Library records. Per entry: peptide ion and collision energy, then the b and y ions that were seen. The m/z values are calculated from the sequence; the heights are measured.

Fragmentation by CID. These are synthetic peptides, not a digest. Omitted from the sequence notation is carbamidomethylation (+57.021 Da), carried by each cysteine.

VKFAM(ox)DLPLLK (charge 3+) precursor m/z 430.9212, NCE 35
-----
821.42[0.060] (b_7)
708.34[0.240] (b_6)
698.44[0.090] (y_6)
596.34[0.260] (y_10 2+)
593.31[0.010] (b_5)
583.42[0.030] (y_5)
532.30[0.160] (y_9 2+)
516.28[0.010] (b_9 2+)
470.33[1.000] (y_4)
459.74[0.010] (b_8 2+)
458.76[0.020] (y_8 2+)
446.28[0.010] (b_4)
423.24[0.030] (y_7 2+)
411.21[0.130] (b_7 2+)
375.24[0.010] (b_3)
373.28[0.030] (y_3)
354.67[0.130] (b_6 2+)
297.16[0.050] (b_5 2+)
260.20[0.020] (y_2)
235.67[0.140] (y_4 2+)
228.17[0.040] (b_2)
147.11[0.020] (y_1)
-----

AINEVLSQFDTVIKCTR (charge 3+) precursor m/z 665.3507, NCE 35
-----
1002.53[0.010] (b_9)
905.46[1.000] (y_15 2+)
877.49[0.020] (y_7)
859.94[0.030] (b_15 2+)
855.46[0.030] (b_8)
848.44[0.240] (y_14 2+)
783.92[0.480] (y_13 2+)
779.93[0.020] (b_14 2+)
776.44[0.020] (y_6)
734.38[0.980] (y_12 2+)
727.40[0.030] (b_7)
677.84[0.630] (y_11 2+)
640.37[0.160] (b_6)
634.33[0.120] (y_10 2+)
570.30[0.070] (y_9 2+)
564.29[0.040] (y_4)
527.28[0.160] (b_5)
496.76[0.020] (y_8 2+)
439.25[0.040] (y_7 2+)
436.20[0.010] (y_3)
428.21[0.070] (b_4)
299.17[0.030] (b_3)
-----

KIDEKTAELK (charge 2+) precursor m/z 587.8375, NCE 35
-----
1046.57[0.620] (y_9)
1028.56[0.410] (b_9)
933.49[0.950] (y_8)
915.48[1.000] (b_8)
818.46[0.440] (y_7)
786.44[0.060] (b_7)
715.40[0.040] (b_6)
689.42[0.290] (y_6)
614.35[0.140] (b_5)
561.32[0.340] (y_5)
523.79[0.960] (y_9 2+)
514.78[0.280] (b_9 2+)
486.26[0.120] (b_4)
467.25[0.150] (y_8 2+)
460.28[0.100] (y_4)
458.24[0.070] (b_8 2+)
409.73[0.070] (y_7 2+)
389.24[0.040] (y_3)
358.20[0.040] (b_6 2+)
357.21[0.240] (b_3)
345.21[0.010] (y_6 2+)
260.20[0.610] (y_2)
242.19[0.160] (b_2)
-----

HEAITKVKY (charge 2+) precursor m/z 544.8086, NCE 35
-----
951.55[0.080] (y_8)
907.54[0.070] (b_8)
822.51[0.260] (y_7)
779.44[0.130] (b_7)
751.47[0.070] (y_6)
680.37[0.070] (b_6)
638.39[0.060] (y_5)
552.28[0.020] (b_5)
537.34[0.030] (y_4)
476.28[0.020] (y_8 2+)
454.27[1.000] (b_8 2+)
451.23[0.060] (b_4)
409.24[0.140] (y_3)
390.22[0.020] (b_7 2+)
338.15[0.060] (b_3)
319.70[0.060] (y_5 2+)
310.18[0.100] (y_2)
269.17[0.010] (y_4 2+)
267.11[0.200] (b_2)
182.08[0.080] (y_1)
-----

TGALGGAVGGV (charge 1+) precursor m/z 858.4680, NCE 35
-----
741.39[0.310] (b_10)
700.40[0.070] (y_9)
684.37[0.180] (b_9)
629.36[0.160] (y_8)
627.35[1.000] (b_8)
528.28[0.220] (b_7)
516.28[0.150] (y_7)
459.26[0.050] (y_6)
457.24[0.030] (b_6)
400.22[0.020] (b_5)
-----

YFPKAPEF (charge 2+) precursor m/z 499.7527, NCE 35
-----
835.43[0.010] (y_7)
833.42[0.060] (b_7)
688.37[1.000] (y_6)
607.32[0.010] (b_5)
463.22[0.010] (y_4)
418.22[0.030] (y_7 2+)
417.21[0.040] (b_7 2+)
408.19[0.030] (b_3)
344.69[0.160] (y_6 2+)
311.14[0.510] (b_2)
296.16[0.010] (y_5 2+)
166.09[0.070] (y_1)
-----

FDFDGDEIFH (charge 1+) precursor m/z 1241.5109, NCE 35
-----
1094.44[0.030] (y_9)
1086.44[0.320] (b_9)
979.42[1.000] (y_8)
939.37[0.380] (b_8)
832.35[0.090] (y_7)
826.29[0.190] (b_7)
717.32[0.580] (y_6)
697.25[0.100] (b_6)
660.30[0.030] (y_5)
582.22[0.020] (b_5)
545.27[0.120] (y_4)
525.20[0.040] (b_4)
416.23[0.060] (y_3)
410.17[0.010] (b_3)
-----

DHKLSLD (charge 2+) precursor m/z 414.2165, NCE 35
-----
694.39[0.125] (b_6)
581.30[0.083] (b_5)
575.34[0.604] (y_5)
494.27[0.146] (b_4)
447.24[0.042] (y_4)
381.19[0.062] (b_3)
356.70[1.000] (y_6 2+)
347.70[0.646] (b_6 2+)
334.16[0.500] (y_3)
253.09[0.479] (b_2)
247.13[0.104] (y_2)
134.04[0.083] (y_1)
-----

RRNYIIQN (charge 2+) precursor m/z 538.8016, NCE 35
-----
944.54[0.045] (b_7)
920.49[0.034] (y_7)
816.48[0.091] (b_6)
764.39[0.023] (y_6)
703.40[0.068] (b_5)
650.35[0.011] (y_5)
590.32[0.023] (b_4)
487.29[0.034] (y_4)
472.77[1.000] (b_7 2+)
460.75[0.102] (y_7 2+)
427.25[0.080] (b_3)
408.75[0.330] (b_6 2+)
374.20[0.068] (y_3)
352.20[0.045] (b_5 2+)
313.21[0.057] (b_2)
295.66[0.045] (b_4 2+)
261.12[0.068] (y_2)
-----

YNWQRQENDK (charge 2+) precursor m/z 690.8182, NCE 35
-----
1234.52[1.000] (b_9)
1217.57[0.122] (y_9)
1119.50[0.378] (b_8)
1103.52[0.305] (y_8)
1005.45[0.939] (b_7)
917.44[0.305] (y_7)
876.41[0.256] (b_6)
789.38[0.415] (y_6)
748.35[0.281] (b_5)
633.28[0.122] (y_5)
617.77[0.146] (b_9 2+)
609.29[0.451] (y_9 2+)
592.25[0.122] (b_4)
560.25[0.061] (b_8 2+)
552.27[0.780] (y_8 2+)
505.23[0.134] (y_4)
503.23[0.037] (b_7 2+)
464.19[0.146] (b_3)
459.23[0.037] (y_7 2+)
376.18[0.317] (y_3)
374.68[0.037] (b_5 2+)
317.15[0.024] (y_5 2+)
278.11[0.244] (b_2)
262.14[0.146] (y_2)
-----